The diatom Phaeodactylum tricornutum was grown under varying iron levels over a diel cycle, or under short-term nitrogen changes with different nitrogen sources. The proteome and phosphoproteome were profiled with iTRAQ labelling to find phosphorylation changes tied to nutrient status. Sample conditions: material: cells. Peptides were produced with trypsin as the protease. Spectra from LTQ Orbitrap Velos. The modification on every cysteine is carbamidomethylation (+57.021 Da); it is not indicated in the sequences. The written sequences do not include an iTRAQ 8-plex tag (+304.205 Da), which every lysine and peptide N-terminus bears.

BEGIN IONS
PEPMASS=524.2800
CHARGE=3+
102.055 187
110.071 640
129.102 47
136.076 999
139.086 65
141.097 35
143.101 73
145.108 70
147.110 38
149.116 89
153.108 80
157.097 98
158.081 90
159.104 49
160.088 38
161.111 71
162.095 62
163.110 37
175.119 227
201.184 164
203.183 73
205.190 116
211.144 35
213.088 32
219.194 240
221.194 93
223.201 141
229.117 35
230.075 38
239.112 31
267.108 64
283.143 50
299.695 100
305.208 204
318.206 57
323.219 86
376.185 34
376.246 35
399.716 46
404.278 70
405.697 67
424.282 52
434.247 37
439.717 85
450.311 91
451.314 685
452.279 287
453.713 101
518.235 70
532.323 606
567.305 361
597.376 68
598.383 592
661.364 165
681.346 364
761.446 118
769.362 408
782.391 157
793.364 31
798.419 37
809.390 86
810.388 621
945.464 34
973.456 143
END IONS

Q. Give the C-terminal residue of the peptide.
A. K = lysine.

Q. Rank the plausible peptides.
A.
1. FDNEYFK (confidence 0.98)

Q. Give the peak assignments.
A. imm(E) (102.055) | imm(Y) (136.076) | internal DN (230.075) | y2 2+ (299.695) | cleaved tag (305.208) | a1 (424.282) | y1 (451.314) | b1 (452.279) | b2 (567.305) | y2 (598.383) | b3 (681.346) | y3 (761.446) | a4 (782.391) | b4-NH3 (793.364) | b4 (810.388) | b5 (973.456)

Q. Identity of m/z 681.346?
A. The ion at m/z 681.346 is b3, corresponding to the first 3 residues (FDN), charge 1+.

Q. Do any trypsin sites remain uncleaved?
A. None present.